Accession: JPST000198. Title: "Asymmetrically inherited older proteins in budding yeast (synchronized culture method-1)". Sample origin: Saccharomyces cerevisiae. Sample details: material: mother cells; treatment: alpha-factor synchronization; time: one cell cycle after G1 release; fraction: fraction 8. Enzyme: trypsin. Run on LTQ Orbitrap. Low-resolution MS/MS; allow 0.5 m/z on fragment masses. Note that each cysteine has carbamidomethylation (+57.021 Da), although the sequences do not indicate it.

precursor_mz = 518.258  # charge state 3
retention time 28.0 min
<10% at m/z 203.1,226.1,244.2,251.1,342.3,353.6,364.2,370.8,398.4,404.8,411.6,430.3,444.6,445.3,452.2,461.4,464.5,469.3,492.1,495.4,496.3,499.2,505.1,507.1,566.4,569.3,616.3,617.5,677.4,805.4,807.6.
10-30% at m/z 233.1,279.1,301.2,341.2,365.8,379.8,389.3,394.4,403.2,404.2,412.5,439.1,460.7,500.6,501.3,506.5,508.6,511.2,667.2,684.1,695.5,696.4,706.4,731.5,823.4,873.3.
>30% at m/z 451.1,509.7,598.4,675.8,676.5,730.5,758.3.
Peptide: DSPVHSTVNVSEGPK
Reliability: 0.99
Next best: none
Modifications: none
Chemical formula: C65H105N19O25
Bonds covered: 6 of 14
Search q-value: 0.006
Organism: Saccharomyces cerevisiae
Observed mass: 1551.752 Da
Matched peaks: 203.1 b2; 226.1 y2-18; 244.2 y2; 301.2 y3; 365.8 y7^2; 403.2 b8-18^2; 412.5 b8^2; 430.3 y4; 451.1 y13^3; 469.3 b9^2; 499.2 y5-18; 509.7 y10^2 or b10-18^2; 616.3 y6; 675.8 y13^2; 730.5 y7; 731.5 y7 M+1; 805.4 b8-18; 823.4 b8